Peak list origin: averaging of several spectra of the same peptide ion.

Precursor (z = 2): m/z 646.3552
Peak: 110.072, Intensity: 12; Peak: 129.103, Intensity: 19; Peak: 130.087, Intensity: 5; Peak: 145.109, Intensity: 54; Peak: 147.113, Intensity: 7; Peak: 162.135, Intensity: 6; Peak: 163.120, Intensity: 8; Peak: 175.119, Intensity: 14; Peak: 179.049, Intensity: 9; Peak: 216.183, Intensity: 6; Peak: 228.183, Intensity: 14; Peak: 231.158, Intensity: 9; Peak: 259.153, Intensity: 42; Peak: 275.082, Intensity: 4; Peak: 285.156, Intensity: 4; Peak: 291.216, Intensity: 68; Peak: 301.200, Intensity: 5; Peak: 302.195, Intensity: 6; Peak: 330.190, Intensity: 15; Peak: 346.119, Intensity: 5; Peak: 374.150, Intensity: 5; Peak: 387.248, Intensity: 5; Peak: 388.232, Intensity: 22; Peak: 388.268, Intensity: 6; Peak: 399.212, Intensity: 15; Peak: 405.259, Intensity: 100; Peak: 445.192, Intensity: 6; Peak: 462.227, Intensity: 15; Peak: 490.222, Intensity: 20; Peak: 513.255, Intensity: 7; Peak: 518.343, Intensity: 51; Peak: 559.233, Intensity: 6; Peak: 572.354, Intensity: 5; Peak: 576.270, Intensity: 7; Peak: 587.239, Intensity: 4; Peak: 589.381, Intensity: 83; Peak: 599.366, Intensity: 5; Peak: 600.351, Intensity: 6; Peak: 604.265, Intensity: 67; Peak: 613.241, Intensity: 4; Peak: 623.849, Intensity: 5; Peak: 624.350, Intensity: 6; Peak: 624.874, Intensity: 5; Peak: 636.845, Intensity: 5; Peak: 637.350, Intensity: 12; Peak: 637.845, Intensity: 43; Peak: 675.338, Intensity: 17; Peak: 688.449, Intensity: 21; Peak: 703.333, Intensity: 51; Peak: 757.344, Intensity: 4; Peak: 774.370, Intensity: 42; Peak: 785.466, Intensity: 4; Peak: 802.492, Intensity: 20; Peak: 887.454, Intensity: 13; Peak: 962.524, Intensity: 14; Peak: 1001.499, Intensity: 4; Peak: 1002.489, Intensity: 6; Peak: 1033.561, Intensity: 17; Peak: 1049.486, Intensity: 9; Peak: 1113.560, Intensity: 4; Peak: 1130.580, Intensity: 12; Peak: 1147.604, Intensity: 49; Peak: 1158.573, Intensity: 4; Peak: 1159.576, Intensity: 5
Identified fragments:
whole tag: 145.109
a1: 231.158
b1: 259.153
C[Carbamidomethyl]N internal: 275.082
NVA internal: 285.156
y1: 291.216
a2: 302.195
b2: 330.190
AC[Carbamidomethyl]N internal: 346.119
C[Carbamidomethyl]NV internal: 374.150
y2-H2O: 387.248
y2-NH3: 388.232
y2: 405.259
AC[Carbamidomethyl]NV internal: 445.192
a3: 462.227
b3: 490.222
y3: 518.343
y4-NH3: 572.354
a4: 576.270
b4-NH3: 587.239
y4: 589.381
b4: 604.265
precursor-H2O^2: 637.350
precursor-NH3^2: 637.845
a5: 675.338
y5: 688.449
b5: 703.333
b6-NH3: 757.344
b6: 774.370
y6-NH3: 785.466
y6: 802.492
b7: 887.454
y7: 962.524
b8: 1001.499
y8: 1033.561
Top hit: [iTRAQ4plex]-NAC[Carbamidomethyl]NVAINK[iTRAQ4plex]
Chance of being right: 99%
PTMs: an iTRAQ 4-plex tag on the N-terminus, carbamidomethylation on C3 and an iTRAQ 4-plex tag on K9
Theoretical neutral mass: 1290.6958 Da
Cleavages seen: 8 of 8
Protein match: T-complex protein 1 subunit eta (MAL3P3.6, O77323)

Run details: The sample originates from Plasmodium falciparum. The experiment used HCD for fragmentation.